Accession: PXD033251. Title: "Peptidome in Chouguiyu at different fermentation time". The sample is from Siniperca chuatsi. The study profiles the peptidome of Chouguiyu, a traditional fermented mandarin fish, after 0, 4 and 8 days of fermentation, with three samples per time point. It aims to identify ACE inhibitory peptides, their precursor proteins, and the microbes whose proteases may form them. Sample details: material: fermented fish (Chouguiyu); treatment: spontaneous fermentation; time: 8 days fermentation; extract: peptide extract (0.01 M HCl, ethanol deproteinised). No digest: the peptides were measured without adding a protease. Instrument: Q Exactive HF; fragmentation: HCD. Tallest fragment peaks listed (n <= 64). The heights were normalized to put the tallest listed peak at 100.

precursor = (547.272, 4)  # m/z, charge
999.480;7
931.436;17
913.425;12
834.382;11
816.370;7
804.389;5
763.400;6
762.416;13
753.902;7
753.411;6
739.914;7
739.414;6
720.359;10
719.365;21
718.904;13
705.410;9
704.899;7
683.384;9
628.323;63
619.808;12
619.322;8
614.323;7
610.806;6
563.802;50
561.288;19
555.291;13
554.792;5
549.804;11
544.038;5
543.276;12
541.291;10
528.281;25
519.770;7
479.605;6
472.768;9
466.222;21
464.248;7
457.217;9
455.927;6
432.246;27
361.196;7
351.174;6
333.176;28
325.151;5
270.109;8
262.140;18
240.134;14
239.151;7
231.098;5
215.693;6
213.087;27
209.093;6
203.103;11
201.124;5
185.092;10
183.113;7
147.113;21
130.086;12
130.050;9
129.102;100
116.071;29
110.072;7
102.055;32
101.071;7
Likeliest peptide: KQKQREEQAEPDGTEVADK, 0.99
Mods: none; Molecular formula: C89H148N28O36; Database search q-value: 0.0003; Neutral mass: 2185.059 Da; Order taken from the database: K1-Q8, D12-T14
Annotation: 147.113 -> y1 +K, 262.140 -> y2 +D, 333.176 -> y3 +A, 432.246 -> y4 +V, 561.288 -> y5 +E, 834.382 -> y8 +DGT, 931.436 -> y9 +P, 466.222 -> y9(2+), 528.281 -> b8(2+), 563.802 -> b9(2+) +A, 628.323 -> b10(2+) +E, 129.102 -> y1-H2O, 130.086 -> y1-NH3, 543.276 -> y5-H2O, 351.174 -> y7-H2O(2+), 816.370 -> y8-H2O, 913.425 -> y9-H2O, 457.217 -> y9-H2O(2+), 239.151 -> b2-H2O, 240.134 -> b2-NH3, 519.770 -> b8-NH3(2+), 554.792 -> b9-H2O(2+), 555.291 -> b9-NH3(2+), 619.322 -> b10-H2O(2+), 619.808 -> b10-NH3(2+), 804.389 -> b14-H2O(2+), 185.092 -> PD-CO internal, 203.103 -> TE-CO internal, 213.087 -> PD internal, 231.098 -> TE internal, 270.109 -> PDG internal, 101.071 -> immonium Q, 102.055 -> immonium E